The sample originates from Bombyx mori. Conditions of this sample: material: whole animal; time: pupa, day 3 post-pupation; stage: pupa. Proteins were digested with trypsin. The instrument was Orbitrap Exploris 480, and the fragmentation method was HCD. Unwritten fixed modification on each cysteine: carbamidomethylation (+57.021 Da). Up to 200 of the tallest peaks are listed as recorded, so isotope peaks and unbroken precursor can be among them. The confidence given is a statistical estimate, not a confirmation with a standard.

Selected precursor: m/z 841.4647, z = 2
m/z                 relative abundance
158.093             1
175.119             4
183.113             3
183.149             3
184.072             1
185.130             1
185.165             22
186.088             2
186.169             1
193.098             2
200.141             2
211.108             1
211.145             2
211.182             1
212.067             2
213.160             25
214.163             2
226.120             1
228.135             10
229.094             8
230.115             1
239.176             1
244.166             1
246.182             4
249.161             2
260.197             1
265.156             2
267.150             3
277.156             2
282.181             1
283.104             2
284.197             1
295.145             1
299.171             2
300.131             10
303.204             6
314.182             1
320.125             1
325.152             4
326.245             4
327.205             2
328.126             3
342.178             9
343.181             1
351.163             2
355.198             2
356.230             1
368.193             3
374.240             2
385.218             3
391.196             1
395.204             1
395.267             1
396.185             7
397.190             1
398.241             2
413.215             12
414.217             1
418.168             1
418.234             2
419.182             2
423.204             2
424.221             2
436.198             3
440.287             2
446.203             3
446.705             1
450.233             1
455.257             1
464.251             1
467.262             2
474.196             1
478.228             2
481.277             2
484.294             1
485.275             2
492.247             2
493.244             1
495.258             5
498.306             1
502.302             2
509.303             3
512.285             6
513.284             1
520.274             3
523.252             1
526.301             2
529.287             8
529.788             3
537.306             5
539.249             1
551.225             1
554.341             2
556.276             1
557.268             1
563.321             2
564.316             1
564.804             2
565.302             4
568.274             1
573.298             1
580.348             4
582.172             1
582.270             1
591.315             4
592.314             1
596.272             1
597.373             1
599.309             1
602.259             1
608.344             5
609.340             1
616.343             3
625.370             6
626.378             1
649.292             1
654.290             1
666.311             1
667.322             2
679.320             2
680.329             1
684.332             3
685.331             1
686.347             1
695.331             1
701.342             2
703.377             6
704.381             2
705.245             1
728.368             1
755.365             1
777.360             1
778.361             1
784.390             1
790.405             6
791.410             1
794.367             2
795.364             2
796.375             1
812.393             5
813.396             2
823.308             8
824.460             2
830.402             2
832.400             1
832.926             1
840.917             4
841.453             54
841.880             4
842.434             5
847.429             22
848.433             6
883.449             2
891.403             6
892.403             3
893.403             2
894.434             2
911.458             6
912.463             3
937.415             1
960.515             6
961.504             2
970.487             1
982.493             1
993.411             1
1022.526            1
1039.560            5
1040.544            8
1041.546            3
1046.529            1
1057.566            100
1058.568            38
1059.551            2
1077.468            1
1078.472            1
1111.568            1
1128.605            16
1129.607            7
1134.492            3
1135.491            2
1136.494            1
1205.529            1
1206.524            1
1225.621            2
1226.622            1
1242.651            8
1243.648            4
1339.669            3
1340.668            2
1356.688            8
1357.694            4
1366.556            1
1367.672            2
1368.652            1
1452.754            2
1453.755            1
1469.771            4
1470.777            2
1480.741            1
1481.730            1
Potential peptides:
#1 LVLNNAPLGSSNQQVK (99%)
Elemental formula: C72H124N22O24
Precursor mass error: -0.6 ppm
Matched intensity: 58%
Source protein: Actin-related protein 2/3 complex subunit 5 (A0A8R1WJC0)
Fragment matches: 246.18 -> y2; 374.24 -> y3; 502.30 -> y4; 616.34 -> y5; 703.38 -> y6; 790.41 -> y7; 847.43 -> y8; 424.22 -> y8++; 960.52 -> y9; 1057.57 -> y10; 529.29 -> y10++; 1128.61 -> y11; 564.80 -> y11++; 1242.65 -> y12; 1356.69 -> y13; 1469.77 -> y14; 213.16 -> b2; 326.25 -> b3; 440.29 -> b4; 625.37 -> b6; 356.23 -> y3-H2O; 485.28 -> y4-NH3; 599.31 -> y5-NH3; 686.35 -> y6-NH3; 830.40 -> y8-NH3; 1039.56 -> y10-H2O; 1040.54 -> y10-NH3; 1111.57 -> y11-NH3; 1225.62 -> y12-NH3; 1339.67 -> y13-NH3; 1452.75 -> y14-NH3; 537.31 -> b5-NH3; 608.34 -> b6-NH3; 185.17 -> a2; 597.37 -> a6; 158.09 -> int. NA-CO; 183.15 -> int. PL-CO; 186.09 -> int. NA; 200.14 -> int. LN-CO; 211.15 -> int. PL; 228.14 -> int. LN; 229.09 -> int. NN; 282.18 -> int. APL; 300.13 -> int. NNA; 327.21 -> int. VLN; 342.18 -> int. LNN; 355.20 -> int. PLGS; 413.22 -> int. LNNA; 556.28 -> int. PLGSSN; 186.17 -> a2 iso1; 214.16 -> b2 iso1; 343.18 -> int. LNN iso1; 414.22 -> int. LNNA iso1; 529.79 -> y10++ iso1; 626.38 -> b6 iso1; 704.38 -> y6 iso1; 791.41 -> y7 iso1; 848.43 -> y8 iso1; 1041.55 -> y10-NH3 iso1; 1058.57 -> y10 iso1; 1129.61 -> y11 iso1; 1226.62 -> y12-NH3 iso1; 1243.65 -> y12 iso1; 1340.67 -> y13-NH3 iso1; 1357.69 -> y13 iso1; 1453.76 -> y14-NH3 iso1; 1470.78 -> y14 iso1